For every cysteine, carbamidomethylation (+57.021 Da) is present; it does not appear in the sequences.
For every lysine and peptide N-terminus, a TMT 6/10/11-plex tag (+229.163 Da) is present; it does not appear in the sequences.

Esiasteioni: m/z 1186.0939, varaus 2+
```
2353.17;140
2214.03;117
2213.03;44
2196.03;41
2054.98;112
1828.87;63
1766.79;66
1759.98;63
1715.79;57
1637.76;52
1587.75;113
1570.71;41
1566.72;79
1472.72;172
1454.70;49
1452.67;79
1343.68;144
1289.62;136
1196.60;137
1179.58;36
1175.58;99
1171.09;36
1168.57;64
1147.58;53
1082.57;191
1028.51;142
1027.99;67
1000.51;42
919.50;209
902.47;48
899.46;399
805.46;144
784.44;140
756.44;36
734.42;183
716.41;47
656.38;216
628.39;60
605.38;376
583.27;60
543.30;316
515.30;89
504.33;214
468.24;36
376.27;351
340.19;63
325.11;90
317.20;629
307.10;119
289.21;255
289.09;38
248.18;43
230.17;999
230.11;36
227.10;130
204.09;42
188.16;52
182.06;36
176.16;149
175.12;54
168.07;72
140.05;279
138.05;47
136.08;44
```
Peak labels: whole tag = 230.17 | b1 = 317.20 | b6 = 899.46 | y3 = 605.38 | y1 = 376.27 | b3 = 543.30 | a1 = 289.21 | b4 = 656.38 | y2 = 504.33 | y6 = 919.50 | y7 = 1082.57 | y4 = 734.42 | y10 = 1472.72 | y9 = 1343.68 | y5 = 805.46 | b7 = 1028.51 | b5 = 784.44 | y8 = 1196.60 | b9 = 1289.62 | int. PE = 227.10 | y11 = 1587.75 | y15 = 2054.98 | b8 = 1175.58 | a3 = 515.30 | b11 = 1566.72 | b10 = 1452.67 | y15++ = 1027.99 | b13 = 1766.79 | y13 = 1828.87 | int. PEL = 340.19 | a4 = 628.39 | int. PELQD = 583.27 | y12 = 1715.79 | a8 = 1147.58 | b12 = 1637.76 | y10-H2O = 1454.70 | y6-NH3 = 902.47 | y4-H2O = 716.41 | Y immonium = 136.08 | a7 = 1000.51 | y11-NH3 = 1570.71 | int. TQ = 230.11 | a5 = 756.44 | y8-NH3 = 1179.58 | int. PELQ = 468.24
Proposed peptide: SPELQDEFNYNAETQK
Confidence in the match: 99%
Mods: only the fixed ones
Monoisotopic mass: 2370.1745 Da
Backbone bonds with an ion: 14 of 15
Measured neutral mass: 2370.173 Da
Residues the ladder does not order: P2-E3

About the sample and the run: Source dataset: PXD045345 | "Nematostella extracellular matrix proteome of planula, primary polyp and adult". Sample source (organism): Nematostella vectensis. The sample: material: decellularized mesoglea (extracellular matrix). Digestion enzyme: trypsin. The mass spectrometer used for acquisition was Q Exactive.